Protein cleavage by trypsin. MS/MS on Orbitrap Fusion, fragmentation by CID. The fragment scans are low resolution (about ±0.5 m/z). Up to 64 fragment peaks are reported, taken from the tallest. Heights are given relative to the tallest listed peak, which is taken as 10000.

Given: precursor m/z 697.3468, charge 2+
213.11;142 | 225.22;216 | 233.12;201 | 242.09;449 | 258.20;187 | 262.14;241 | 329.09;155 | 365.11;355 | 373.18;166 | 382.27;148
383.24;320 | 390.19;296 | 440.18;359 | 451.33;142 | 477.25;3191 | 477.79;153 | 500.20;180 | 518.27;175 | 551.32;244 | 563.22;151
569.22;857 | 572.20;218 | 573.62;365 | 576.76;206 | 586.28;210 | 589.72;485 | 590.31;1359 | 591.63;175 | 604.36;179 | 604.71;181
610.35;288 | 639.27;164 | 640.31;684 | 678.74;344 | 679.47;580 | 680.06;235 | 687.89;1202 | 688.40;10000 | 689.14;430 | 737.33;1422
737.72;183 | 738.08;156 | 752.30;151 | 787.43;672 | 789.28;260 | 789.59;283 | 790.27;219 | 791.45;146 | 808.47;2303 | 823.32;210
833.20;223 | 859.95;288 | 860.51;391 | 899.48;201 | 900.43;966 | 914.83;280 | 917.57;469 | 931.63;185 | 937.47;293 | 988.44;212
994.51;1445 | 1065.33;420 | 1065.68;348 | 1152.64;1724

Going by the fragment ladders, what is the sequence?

With m/z 697.3468 and charge 2+, the precursor has a neutral mass of 1392.679 Da.

Stepping through the y ions from the C-terminus, beginning from water plus a proton (19.018):
y2 262.14: +243.12 = a gap consistent with D + K/Q, or E + N, or G + W, or R + S
y3 390.19: +128.05 = K/Q
y4 477.25: +87.06 = S
y5 590.31: +113.06 = L/I
y6 737.33: +147.02 = F
y7 808.47: +71.14 = A
y8 937.47: +129.00 = E
y9 994.51: +57.04 = G
y10 1065.68: +71.17 = A
y11 1152.64: +86.96 = S
MH+ minus the last y ion: 241.05 = a gap consistent with K/Q + L/I

The b-ion series, read from the N-terminus, with a start of 1.007 (one proton):
b2 242.09: +241.08 = a gap consistent with K/Q + L/I
b(n) 586.28: +344.19 = an unassigned stretch
b(n) 917.57: +331.29 = an unassigned stretch

What the steps support is <241.08>SAGEAFLS(K/Q)<243.12>; they leave the rest open. Each L may be isoleucine.

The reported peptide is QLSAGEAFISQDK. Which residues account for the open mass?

241.08: QL, 241.143 by calculation
243.12: DK, 243.122 by calculation
Total: 1392.689 Da calculated, 1392.679 Da from the precursor.

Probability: 99%
Fragment annotation: 262.14 = y_2, 390.19 = y_3, 477.25 = y_4, 590.31 = y_5, 737.33 = y_6, 808.47 = y_7, 937.47 = y_8, 994.51 = y_9, 1065.68 = y_10, 1152.64 = y_11, 576.76 = y_11(2+), 242.09 = b_2, 586.28 = b_6, 917.57 = b_9, 225.22 = b_2-NH3, 383.24 = b_4-NH3, 440.18 = b_5-NH3, 569.22 = b_6-NH3, 640.31 = b_7-NH3, 787.43 = b_8-NH3, 899.48 = b_9-H2O, 900.43 = b_9-NH3, 688.40 = p-H2O(2+)